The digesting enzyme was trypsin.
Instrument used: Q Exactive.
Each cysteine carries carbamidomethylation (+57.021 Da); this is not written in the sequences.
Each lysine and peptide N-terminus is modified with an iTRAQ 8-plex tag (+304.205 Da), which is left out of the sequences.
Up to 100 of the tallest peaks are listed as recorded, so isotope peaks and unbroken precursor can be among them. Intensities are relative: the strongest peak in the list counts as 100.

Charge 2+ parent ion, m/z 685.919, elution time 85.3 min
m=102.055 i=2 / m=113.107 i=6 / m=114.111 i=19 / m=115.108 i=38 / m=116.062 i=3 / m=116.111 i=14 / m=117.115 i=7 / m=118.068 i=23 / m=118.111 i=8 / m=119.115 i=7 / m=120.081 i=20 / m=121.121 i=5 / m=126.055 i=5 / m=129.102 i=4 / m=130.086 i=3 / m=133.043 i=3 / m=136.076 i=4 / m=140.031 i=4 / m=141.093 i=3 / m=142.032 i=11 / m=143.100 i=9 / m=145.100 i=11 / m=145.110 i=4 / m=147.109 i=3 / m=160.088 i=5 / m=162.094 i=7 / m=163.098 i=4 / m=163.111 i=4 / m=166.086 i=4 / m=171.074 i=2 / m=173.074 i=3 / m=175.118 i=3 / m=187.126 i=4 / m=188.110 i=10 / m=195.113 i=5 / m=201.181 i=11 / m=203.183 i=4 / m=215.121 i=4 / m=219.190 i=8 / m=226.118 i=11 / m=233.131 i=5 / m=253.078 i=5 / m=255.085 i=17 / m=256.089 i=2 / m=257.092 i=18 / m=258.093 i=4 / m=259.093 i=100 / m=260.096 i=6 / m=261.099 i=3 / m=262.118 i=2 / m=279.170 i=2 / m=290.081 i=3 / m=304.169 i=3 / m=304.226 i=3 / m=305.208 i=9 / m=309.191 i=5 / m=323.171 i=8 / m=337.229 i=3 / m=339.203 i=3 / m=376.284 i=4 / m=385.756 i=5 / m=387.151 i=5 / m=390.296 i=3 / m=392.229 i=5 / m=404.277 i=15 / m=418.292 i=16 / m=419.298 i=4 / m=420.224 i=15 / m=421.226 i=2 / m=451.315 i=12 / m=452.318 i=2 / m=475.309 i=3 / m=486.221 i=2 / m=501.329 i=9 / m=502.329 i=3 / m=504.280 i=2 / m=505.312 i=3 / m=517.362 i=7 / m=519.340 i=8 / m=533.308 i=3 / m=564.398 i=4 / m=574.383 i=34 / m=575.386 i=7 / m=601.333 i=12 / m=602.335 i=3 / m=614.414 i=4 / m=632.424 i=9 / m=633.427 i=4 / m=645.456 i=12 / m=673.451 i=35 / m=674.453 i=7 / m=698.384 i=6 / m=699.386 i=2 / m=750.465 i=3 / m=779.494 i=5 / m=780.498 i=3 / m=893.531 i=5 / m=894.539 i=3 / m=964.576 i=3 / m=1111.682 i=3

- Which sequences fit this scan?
  VLGVPPPQIF, 0.99

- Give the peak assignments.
  y1 166.086, y2 279.170, y4 504.280, y5 601.333, y6 698.384, b1 404.277, b2 517.362, b3 574.383, b4 673.451, a1 376.284, a4 645.456, reporter ion 113.107, reporter ion 114.111, reporter ion 115.108, reporter ion 116.111, reporter ion 117.115, reporter ion 118.111, reporter ion 119.115, reporter ion 121.121, b3+i 575.386, y5+i 602.335, b4+i 674.453, y6+i 699.386

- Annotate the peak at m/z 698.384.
  The signal at m/z 698.384 corresponds to y6, namely the last 6 residues (PPPQIF), charge 1+.

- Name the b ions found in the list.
  b1, b2, b3 and b4.

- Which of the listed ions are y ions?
  y1, y2, y4, y5 and y6.